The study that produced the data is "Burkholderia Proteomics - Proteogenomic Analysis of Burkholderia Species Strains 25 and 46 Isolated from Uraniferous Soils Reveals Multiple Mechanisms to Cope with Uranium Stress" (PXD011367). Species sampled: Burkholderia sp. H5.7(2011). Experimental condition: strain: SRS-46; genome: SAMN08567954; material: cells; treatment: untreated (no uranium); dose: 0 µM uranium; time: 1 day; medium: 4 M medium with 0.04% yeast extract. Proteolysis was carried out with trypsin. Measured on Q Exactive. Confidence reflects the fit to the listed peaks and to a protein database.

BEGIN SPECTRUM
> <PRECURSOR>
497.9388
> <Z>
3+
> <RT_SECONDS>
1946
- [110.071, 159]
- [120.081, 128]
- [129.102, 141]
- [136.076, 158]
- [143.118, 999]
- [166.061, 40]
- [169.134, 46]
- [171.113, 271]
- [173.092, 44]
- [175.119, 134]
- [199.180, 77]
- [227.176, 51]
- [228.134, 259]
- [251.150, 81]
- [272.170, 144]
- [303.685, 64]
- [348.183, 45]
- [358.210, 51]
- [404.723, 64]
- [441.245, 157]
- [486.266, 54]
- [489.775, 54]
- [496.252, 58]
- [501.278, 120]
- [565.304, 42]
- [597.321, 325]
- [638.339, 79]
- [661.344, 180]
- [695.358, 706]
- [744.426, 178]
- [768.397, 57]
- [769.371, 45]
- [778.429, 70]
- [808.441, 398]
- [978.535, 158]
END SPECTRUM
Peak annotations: 175.12 [y1 +R] | 272.17 [y2 +P] | 501.28 [y4 +TQ] | 638.34 [y5 +H] | 695.36 [y6 +G] | 348.18 [y6++] | 808.44 [y7 +I] | 404.72 [y7++] | 978.54 [y9 +GL] | 489.78 [y9++] | 597.32 [y12++ +GGT] | 661.34 [y14++ +GA] | 171.11 [b2 +GL] | 228.13 [b3 +G] | 496.25 [b7-H2O] | 143.12 [a2] | 199.18 [int LI-CO] | 227.18 [int LI] | 110.07 [H immonium]
ID: GLGAGGTGLIGHTQPR, probability 99%
Chemical formula: C63H106N22O20 | Monoisotopic mass: 1490.7954 Da | Error: -0.5 ppm | Intensity explained: 76% | Cleavages seen: 10 of 15 | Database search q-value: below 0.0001 | Measured neutral mass: 1490.795 Da